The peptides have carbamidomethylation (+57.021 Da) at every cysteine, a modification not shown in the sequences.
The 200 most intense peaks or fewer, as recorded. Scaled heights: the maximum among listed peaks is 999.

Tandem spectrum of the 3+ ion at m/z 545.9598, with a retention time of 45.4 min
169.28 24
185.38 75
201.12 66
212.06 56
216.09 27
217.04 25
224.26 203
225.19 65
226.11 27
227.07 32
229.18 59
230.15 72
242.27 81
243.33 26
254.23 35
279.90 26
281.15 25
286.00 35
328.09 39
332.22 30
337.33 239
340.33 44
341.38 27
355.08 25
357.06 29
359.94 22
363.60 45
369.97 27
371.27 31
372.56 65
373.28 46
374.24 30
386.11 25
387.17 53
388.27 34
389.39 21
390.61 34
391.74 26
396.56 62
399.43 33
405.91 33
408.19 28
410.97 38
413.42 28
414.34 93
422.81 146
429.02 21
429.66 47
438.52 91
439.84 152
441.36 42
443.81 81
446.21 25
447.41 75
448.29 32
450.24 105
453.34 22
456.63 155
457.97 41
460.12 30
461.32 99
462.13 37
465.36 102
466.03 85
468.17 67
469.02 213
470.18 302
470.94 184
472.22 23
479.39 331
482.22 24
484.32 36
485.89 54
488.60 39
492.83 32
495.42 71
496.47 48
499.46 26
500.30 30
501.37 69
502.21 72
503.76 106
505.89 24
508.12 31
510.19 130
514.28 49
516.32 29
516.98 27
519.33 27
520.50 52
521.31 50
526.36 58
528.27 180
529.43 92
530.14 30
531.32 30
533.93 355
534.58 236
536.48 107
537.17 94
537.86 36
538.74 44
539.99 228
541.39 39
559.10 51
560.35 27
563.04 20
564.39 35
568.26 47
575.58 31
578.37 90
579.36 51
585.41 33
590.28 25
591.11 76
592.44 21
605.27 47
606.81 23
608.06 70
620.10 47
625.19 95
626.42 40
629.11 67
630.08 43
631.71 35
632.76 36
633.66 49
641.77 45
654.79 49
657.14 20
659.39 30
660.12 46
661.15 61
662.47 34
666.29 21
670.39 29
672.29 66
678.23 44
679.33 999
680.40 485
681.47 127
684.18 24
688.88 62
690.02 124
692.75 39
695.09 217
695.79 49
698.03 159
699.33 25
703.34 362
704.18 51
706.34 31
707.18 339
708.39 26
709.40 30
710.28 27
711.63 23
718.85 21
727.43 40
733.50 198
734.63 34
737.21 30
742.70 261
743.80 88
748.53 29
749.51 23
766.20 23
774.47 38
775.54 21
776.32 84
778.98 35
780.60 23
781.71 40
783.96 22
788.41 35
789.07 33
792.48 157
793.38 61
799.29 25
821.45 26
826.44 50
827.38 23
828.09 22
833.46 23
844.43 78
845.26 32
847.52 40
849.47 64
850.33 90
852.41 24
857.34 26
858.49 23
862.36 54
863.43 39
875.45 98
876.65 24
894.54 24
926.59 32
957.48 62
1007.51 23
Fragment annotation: 224.26 [y2] | 337.33 [y3] | 422.81 [b8++] | 450.24 [y4] | 470.18 [b9-H2O++] | 479.39 [b9++] | 578.37 [y5] | 679.33 [y6] | 680.40 [y6 isotope] | 707.18 [b13++] | 733.50 [b14-H2O++] | 742.70 [b14++] | 792.48 [y7] | 793.38 [y7 isotope] | 957.48 [b9]
Suggested sequence: SHDTTSNTLTQLLAK(+6) (secure)
PTMs: a heavy SILAC label on K15
Formula: C62[13C]6H116N20O26
Error: +0.3 ppm
From protein: Caveolae-associated protein 3 (Cavin3, Q91VJ2)
Taxon: Mus musculus
Measured neutral mass: 1634.858 Da

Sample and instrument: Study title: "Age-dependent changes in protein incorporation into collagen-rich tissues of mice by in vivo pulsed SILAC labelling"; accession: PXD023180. The analysed material came from Mus musculus. Bone/cartilage: DTT/IAA, 4 M GuHCl, trypsin; plasma and cryomilled skin: urea/SDS extraction, methanol/chloroform precipitation, trypsin; C18 SPE. Nano-LC (50 cm EASY-Spray, 60 min gradient) on Orbitrap Fusion Lumos or Q Exactive HF. Sample conditions: treatment: pulsed SILAC heavy lysine diet. For digestion, trypsin was used. The data were collected using CID fragmentation. MS2 resolution: low (0.5 m/z tolerance).